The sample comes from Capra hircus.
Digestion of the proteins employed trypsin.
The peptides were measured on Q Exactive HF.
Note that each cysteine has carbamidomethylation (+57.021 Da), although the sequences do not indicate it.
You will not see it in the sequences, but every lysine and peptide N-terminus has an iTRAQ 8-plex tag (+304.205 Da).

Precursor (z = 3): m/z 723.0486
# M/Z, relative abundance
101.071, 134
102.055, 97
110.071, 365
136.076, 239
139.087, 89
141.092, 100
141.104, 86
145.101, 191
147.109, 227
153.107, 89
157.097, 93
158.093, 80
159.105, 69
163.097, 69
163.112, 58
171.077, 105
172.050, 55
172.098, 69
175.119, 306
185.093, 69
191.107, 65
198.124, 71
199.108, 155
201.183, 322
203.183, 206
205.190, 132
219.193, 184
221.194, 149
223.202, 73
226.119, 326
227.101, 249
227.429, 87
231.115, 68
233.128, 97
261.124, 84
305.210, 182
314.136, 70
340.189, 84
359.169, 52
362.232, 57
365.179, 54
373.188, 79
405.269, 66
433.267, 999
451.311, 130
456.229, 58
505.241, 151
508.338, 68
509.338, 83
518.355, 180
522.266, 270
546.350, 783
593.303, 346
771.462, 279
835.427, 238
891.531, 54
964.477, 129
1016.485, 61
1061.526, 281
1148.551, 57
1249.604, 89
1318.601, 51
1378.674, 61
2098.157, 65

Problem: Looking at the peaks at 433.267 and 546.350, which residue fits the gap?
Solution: Observed 113.083, residue mass 113.084, matched to leucine or isoleucine (L/I).

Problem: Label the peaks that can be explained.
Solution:
- 101.07: immonium Q
- 102.06: immonium E
- 136.08: immonium Y
- 157.10: internal-SP-CO
- 158.09: y1-NH3
- 175.12: y1
- 185.09: internal-SP
- 198.12: internal-PQ-CO
- 199.11: internal-PE-CO
- 226.12: internal-PQ
- 227.10: internal-PE
- 233.13: internal-PY-CO
- 261.12: internal-PY
- 305.21: tag ion
- 314.14: internal-SPE
- 373.19: internal-PQF
- 405.27: a1
- 433.27: b1
- 505.24: y4-NH3
- 518.36: a2
- 522.27: y4
- 546.35: b2
- 593.30: y5
- 771.46: b4
- 835.43: y7
- 964.48: y8
- 1061.53: y9
- 1148.55: y10
- 1249.60: y11
- 1378.67: y12-H2O

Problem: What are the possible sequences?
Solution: QLPQFTSPELEAPYSR (prob. 99%)

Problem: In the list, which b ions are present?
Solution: b1, b2 and b4.

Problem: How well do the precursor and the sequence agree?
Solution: The calculated m/z is 723.0494, so the error is -1.1 ppm.

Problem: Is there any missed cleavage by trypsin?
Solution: No, none.

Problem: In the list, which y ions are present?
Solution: y1, y4, y5, y7, y8, y9, y10 and y11.